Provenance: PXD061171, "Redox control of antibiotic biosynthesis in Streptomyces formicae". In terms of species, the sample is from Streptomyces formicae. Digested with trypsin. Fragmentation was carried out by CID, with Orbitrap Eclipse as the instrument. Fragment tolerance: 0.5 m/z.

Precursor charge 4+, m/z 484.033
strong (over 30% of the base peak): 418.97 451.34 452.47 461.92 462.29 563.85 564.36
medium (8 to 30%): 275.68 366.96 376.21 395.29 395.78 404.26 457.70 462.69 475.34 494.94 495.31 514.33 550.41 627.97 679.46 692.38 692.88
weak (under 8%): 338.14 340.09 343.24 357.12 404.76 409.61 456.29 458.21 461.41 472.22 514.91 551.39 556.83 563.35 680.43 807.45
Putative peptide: (tmtpro)-RDSGGHLVQEVK(tmtpro), almost certain, 99%
Modified residues: a TMTpro tag on the N-terminus and a TMTpro tag on K12; Elemental formula: C71[13C]14H143N21[15N]4O25; Calculated monoisotopic mass: 1932.1038 Da; Intensity explained: 65%; Cleavages seen: 7 of 11; Protein's organism: Streptomyces formicae; Neutral mass: 1932.103 Da; Residues whose order the peaks leave open: D2-H6
Peak assignments: 461.92 = b10(3+), 563.85 = b8(2+), 451.34 = y1, 418.97 = b9(3+), 514.33 = b7(2+), 404.26 = y4(2+), 550.41 = y2, 692.38 = b10(2+) or a4, 457.70 = b6(2+), 679.46 = y3 or y10(2+), 627.97 = b9(2+), 275.68 = y2(2+), 495.31 = b11(3+), 807.45 = y4, 551.39 = y2 iso1, 461.41 = b1